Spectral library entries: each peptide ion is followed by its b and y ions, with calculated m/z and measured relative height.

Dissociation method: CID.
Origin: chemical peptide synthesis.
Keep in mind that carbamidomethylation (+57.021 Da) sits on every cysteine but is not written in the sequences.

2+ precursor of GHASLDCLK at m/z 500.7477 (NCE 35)
147.113	1	y1
177.082	1	b4 2+
195.088	41	b2
233.624	1	b5 2+
260.197	1	y2
266.125	18	b3
268.131	1	y4 2+
291.138	1	b6 2+
353.157	3	b4
368.189	1	y6 2+
371.153	1	b7 2+
420.228	20	y3
427.695	1	b8 2+
466.241	4	b5
472.237	10	y8 2+
535.254	10	y4
581.268	13	b6
648.339	9	y5
735.371	51	y6
741.298	3	b7
806.408	100	y7
854.383	8	b8
943.467	1	y8

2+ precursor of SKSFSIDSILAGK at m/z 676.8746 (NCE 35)
204.134	5	y2
216.134	15	b2
275.171	9	y3
303.166	6	b3
325.679	1	b6 2+
352.203	1	y7 2+
388.255	11	y4
408.745	1	y8 2+
450.235	10	b4
452.261	1	y9 2+
483.251	1	b9 2+
501.340	4	y5
525.795	1	y10 2+
537.267	6	b5
569.311	2	y11 2+
575.311	1	b11 2+
588.372	26	y6
633.359	7	y12 2+
650.351	12	b6
703.398	26	y7
765.378	16	b7
816.483	19	y8
852.410	2	b8
903.515	47	y9
965.494	5	b9
1050.583	31	y10
1078.578	9	b10
1137.615	100	y11
1149.615	12	b11
1206.636	3	b12

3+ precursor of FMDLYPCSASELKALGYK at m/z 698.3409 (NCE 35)
276.163	1	y5 2+
279.116	5	b2
310.176	1	y2
340.211	4	y6 2+
367.198	2	y3
394.143	8	b3
461.274	2	y8 2+
480.282	3	y4
507.227	7	b4
540.308	5	y10 2+
551.319	4	y5
583.824	30	y11 2+
670.291	44	b5
679.414	9	y6
712.366	36	y13 2+
767.343	10	b6
792.498	2	y7
793.898	26	y14 2+
807.371	3	b14 2+
850.440	20	y15 2+
863.913	6	b15 2+
892.423	3	b16 2+
907.953	100	y16 2+
921.540	3	y8
927.374	4	b7
973.474	11	y17 2+
973.955	11	b17 2+
1008.572	1	y9
1014.406	1	b8
1079.609	1	y10
1085.443	2	b9
1166.642	3	y11
1301.518	1	b11
1326.672	1	y12
1423.725	1	y13

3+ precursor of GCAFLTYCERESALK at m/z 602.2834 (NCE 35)
218.059	6	b2
260.197	1	y2
274.158	1	y5 2+
289.096	7	b3
331.234	1	y3
352.208	1	y6 2+
416.730	1	y7 2+
418.266	1	y4
436.165	4	b4
496.745	1	y8 2+
547.309	1	y5
549.249	5	b5
578.277	4	y9 2+
628.801	13	y10 2+
629.771	12	b10 2+
650.297	1	b6
685.343	32	y11 2+
694.292	1	b11 2+
703.410	1	y6
737.808	1	b12 2+
758.877	65	y12 2+
794.395	100	y13 2+
813.360	1	b7
829.869	1	b14 2+
832.452	1	y7
874.411	1	y14 2+
973.391	1	b8
992.483	1	y8
1102.433	1	b9
1155.546	1	y9
1256.594	1	y10
1258.534	1	b10

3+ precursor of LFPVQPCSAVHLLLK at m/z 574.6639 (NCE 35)
187.144	1	y3 2+
260.197	1	y2
261.160	7	b2
312.216	1	y5 2+
358.213	1	b3
361.750	1	y6 2+
373.281	1	y3
397.268	1	y7 2+
440.784	1	y8 2+
457.281	1	b4
486.365	1	y4
520.800	1	y9 2+
585.340	1	b5
618.813	1	b11 2+
623.424	1	y5
633.355	1	y11 2+
682.392	1	b6
682.890	1	y12 2+
722.492	1	y6
731.416	1	y13 2+
731.897	100	b13 2+
788.439	1	b14 2+
793.529	1	y7
804.950	1	y14 2+
842.423	1	b7
880.561	1	y8
929.455	1	b8
1000.492	1	b9
1040.592	1	y9
1137.645	1	y10
1265.703	1	y11